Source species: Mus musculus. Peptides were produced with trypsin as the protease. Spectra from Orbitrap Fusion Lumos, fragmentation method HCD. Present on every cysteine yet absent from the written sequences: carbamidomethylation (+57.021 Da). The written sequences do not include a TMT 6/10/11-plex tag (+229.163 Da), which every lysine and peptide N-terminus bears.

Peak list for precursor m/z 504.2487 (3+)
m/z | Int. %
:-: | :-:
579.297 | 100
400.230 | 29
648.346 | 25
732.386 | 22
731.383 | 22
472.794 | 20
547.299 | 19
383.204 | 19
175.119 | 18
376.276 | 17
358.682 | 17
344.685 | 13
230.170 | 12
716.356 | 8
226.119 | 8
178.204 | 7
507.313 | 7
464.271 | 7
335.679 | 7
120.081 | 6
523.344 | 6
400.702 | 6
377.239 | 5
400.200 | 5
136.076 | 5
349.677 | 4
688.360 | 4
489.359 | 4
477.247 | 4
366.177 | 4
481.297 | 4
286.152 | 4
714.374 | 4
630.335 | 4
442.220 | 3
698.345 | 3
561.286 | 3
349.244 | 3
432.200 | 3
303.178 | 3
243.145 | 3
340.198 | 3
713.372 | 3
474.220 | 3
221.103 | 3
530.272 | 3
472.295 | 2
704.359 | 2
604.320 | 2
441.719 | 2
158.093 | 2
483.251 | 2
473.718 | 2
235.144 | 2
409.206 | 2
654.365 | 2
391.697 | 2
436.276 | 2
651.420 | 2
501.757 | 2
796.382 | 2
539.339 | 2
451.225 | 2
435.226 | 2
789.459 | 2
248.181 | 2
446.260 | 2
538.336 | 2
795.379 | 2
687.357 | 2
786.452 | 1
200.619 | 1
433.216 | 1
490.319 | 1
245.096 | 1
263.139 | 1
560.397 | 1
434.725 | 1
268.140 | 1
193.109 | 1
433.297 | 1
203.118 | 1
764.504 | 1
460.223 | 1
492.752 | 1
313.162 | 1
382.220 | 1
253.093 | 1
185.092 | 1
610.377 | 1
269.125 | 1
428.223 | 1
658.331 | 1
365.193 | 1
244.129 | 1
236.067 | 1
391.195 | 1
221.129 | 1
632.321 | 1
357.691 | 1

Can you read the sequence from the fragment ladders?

Precursor m/z = 504.2487, charge = 3+, neutral mass = 1509.724 Da.

Starting from water plus a proton (19.018), the y series reads from the C-terminus:
y1 175.119: +156.101 = R
y2 303.178: +128.059 = Q
y3 400.230: +97.052 = P
y4 547.299: +147.069 = F
y5 648.346: +101.047 = T
y6 795.379: +147.033 = M(+15.99)
Mass difference, last y ion to MH+: 715.35 = an unresolved gap

b series | from N-terminus | start H+ (1.007):
b1 377.239: +376.232 = F with the terminal +229.16
b2 464.271: +87.032 = S
b3 579.297: +115.026 = D
b4 716.356: +137.059 = H

Peptide: FSDHM(+15.99)TFPQR | calculated mass: 1509.724 Da.

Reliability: secure
Peaks accounted for: 120.081 [immonium F], 158.093 [y1-NH3], 175.119 [y1], 200.619 [y3²⁺], 226.119 [internal PQ], 230.170 [whole tag], 253.093 [internal DH], 286.152 [y2-NH3], 303.178 [y2], 349.244 [a1], 349.677 [b4-H2O²⁺], 358.682 [b4²⁺], 377.239 [b1], 382.220 [y3-H2O], 383.204 [y3-NH3], 400.230 [y3], 432.200 [b5²⁺], 436.276 [a2], 446.260 [b2-H2O], 464.271 [b2], 473.718 [b6-H2O²⁺], 474.220 [b6-H2O²⁺ iso1], 530.272 [y4-NH3], 547.299 [y4], 561.286 [b3-H2O], 579.297 [b3], 630.335 [y5-H2O], 648.346 [y5], 688.360 [a4], 698.345 [b4-H2O], 716.356 [b4], 731.383 [y6-CH4SO], 795.379 [y6]